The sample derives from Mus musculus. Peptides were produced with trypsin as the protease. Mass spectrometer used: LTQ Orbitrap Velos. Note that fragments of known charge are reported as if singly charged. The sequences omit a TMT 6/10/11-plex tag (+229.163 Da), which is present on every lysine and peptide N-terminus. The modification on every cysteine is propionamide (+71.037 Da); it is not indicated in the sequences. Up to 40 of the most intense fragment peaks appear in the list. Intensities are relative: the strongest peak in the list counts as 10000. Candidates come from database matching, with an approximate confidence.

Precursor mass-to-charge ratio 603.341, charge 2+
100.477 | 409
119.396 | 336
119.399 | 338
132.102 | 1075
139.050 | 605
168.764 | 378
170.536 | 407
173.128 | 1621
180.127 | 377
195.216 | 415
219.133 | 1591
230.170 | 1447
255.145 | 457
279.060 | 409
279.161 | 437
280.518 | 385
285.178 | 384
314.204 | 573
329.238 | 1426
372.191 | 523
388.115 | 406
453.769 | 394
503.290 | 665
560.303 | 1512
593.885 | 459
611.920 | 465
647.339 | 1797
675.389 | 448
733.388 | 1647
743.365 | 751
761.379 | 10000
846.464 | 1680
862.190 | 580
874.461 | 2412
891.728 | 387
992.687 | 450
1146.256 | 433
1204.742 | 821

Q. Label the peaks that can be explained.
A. 132.102 y1, 219.133 y2, 329.238 b1, 503.290 b2, 560.303 b3, 647.339 b4, 761.379 b5, 874.461 b6, 314.204 y3-H2O, 743.365 b5-H2O, 733.388 a5, 846.464 a6, 230.170 tag ion

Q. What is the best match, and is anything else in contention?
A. VCGSNLLSI
Reliability: 99%

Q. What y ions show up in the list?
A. y1 and y2.

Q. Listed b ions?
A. b1, b2, b3, b4, b5 and b6.